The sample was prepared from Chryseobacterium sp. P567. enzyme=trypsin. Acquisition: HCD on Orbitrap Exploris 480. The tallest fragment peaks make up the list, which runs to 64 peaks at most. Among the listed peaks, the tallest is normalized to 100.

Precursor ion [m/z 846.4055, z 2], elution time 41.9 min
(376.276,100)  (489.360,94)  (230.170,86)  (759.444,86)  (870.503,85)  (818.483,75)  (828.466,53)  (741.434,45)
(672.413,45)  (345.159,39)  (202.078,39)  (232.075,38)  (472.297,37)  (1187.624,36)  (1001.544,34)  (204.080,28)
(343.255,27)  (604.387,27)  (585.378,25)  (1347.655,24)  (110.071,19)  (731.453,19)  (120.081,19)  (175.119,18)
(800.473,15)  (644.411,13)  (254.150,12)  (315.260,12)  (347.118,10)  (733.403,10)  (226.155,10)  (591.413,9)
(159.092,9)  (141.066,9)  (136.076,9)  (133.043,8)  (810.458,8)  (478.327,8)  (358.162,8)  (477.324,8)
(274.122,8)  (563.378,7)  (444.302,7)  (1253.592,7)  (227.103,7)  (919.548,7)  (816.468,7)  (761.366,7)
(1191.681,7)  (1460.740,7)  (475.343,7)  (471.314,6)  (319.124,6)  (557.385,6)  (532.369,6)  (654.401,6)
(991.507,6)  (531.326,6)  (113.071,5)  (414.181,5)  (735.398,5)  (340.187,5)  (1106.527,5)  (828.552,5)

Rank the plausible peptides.
C[+57.0215]ALC[+57.0215]WMPEIATLAR
How sure: confident

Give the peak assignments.
175.119 y1 +R, 531.326 y5, 644.411 y6 +I, 870.503 y8 +PE, 1001.544 y9 +M, 1187.624 y10 +W, 1347.655 y11 +C[+57.0215], 1460.740 y12 +L, 232.075 b2 +C[+57.0215]A, 345.159 b3 +L, 133.043 a1, 204.080 a2, 340.187 internal PEI, 159.092 imm(W)

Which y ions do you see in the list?
y1, y5, y6, y8, y9, y10, y11 and y12.